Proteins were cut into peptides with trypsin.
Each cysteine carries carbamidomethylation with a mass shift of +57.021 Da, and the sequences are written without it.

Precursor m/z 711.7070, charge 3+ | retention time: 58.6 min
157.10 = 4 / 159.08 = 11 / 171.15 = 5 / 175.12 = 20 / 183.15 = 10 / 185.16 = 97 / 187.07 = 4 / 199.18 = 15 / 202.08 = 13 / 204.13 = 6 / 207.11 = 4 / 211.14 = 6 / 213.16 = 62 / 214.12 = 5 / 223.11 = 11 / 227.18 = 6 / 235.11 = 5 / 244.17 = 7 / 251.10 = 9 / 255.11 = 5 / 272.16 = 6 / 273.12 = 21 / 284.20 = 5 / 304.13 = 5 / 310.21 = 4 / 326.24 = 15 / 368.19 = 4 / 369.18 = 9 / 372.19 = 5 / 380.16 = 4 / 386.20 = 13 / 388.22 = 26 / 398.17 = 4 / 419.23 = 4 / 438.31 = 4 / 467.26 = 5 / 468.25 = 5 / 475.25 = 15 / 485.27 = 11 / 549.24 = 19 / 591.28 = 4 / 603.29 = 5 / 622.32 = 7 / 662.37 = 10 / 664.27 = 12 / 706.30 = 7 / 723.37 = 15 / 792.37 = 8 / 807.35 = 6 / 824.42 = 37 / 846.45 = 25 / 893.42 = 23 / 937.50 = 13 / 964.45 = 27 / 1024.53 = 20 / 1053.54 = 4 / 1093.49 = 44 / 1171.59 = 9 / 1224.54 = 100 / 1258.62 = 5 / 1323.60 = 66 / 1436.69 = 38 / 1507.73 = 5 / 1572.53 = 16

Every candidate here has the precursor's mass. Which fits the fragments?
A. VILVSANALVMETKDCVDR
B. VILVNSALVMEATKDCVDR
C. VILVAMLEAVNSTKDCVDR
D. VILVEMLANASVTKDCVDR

Answer B: VILVNSALVMEATKDCVDR.

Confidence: very high
Matched peaks: y1 (175.12), y4 (549.24), y5 (664.27), y6 (792.37), y7 (893.42), y8 (964.45), y9 (1093.49), y10 (1224.54), y11 (1323.60), y12 (1436.69), y13 (1507.73), y16(3+) (603.29), b2 (213.16), b3 (326.24), y2-NH3 (273.12), y3-NH3 (372.19), a2 (185.16), internal-SA (159.08), internal-IL-CO (199.18), internal-NS (202.08), internal-VN (214.12), internal-IL (227.18), internal-SAL (272.16), internal-ALV (284.20), internal-NSAL (386.20)